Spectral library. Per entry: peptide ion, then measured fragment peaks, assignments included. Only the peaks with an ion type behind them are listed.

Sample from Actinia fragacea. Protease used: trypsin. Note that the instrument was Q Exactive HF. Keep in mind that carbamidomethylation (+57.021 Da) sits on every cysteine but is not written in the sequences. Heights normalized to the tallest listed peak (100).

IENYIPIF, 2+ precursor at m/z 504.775
[120.081,100] imm. F
[136.075,11] imm. Y
[166.086,86] y1
[183.149,59] internal-IP-CO
[211.144,39] internal-IP
[215.138,9] a2
[243.133,17] b2
[244.092,9] internal-EN
[250.118,17] internal-NY-CO
[277.153,5] internal-YI
[278.113,15] internal-NY
[279.169,11] y2
[357.175,48] b3
[376.222,18] y3
[389.145,6] internal-ENY-H2O
[391.196,20] internal-NYI
[407.155,21] internal-ENY
[492.243,35] a4
[502.228,5] b4-H2O
[520.239,60] b4
[605.328,11] a5
[616.295,7] b5-NH3
[633.323,18] b5
[730.373,9] b6
Reliability: very high

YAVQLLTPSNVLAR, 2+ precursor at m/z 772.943
[101.071,11] imm. Q
[136.075,15] imm. Y
[175.118,9] y1
[207.112,13] a2
[214.154,7] internal-QL-CO
[228.133,28] internal-VQ
[235.107,49] b2
[242.149,10] internal-QL
[246.155,6] y2
[299.171,12] internal-AVQ
[334.175,13] b3
[341.217,9] internal-VQL
[355.232,8] internal-QLL
[412.254,9] internal-AVQL
[462.233,12] b4
[547.320,8] a5
[575.315,8] b5
[597.351,9] y11-H2O 2+
[756.432,100] y7
[857.480,88] y8
[952.549,6] y9-H2O
[970.564,91] y9
[1083.649,53] y10
[1194.677,6] y11-NH3
[1211.709,23] y11
Reliability: very high

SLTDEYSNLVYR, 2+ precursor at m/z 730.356
[136.075,18] imm. Y
[173.128,100] a2
[175.119,25] y1
[199.071,8] internal-TD-H2O
[201.123,60] b2
[217.082,27] internal-TD
[302.170,12] b3
[338.181,26] y2
[346.123,14] internal-TDE
[437.250,17] y3
[550.332,9] y4
[664.373,10] y5
[751.408,67] y6
[914.471,79] y7
[1025.498,8] y8-H2O
[1043.513,43] y8
[1158.541,51] y9
[1259.588,63] y10
Reliability: very high

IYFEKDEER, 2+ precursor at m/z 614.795
[120.081,30] imm. F
[136.075,73] imm. Y
[158.092,6] y1-NH3
[175.118,24] y1
[244.129,10] internal-KD
[249.123,9] internal-FE-CO
[249.159,73] a2
[277.118,7] internal-FE
[277.154,36] b2
[283.143,17] internal-YF-CO
[304.161,23] y2
[311.138,8] internal-YF
[394.183,6] y6-H2O 2+
[433.203,24] y3
[476.721,38] y7 2+
[548.229,25] y4
[558.252,40] y8 2+
[676.324,42] y5
[805.366,48] y6
[952.434,100] y7
[1115.498,22] y8
Reliability: very high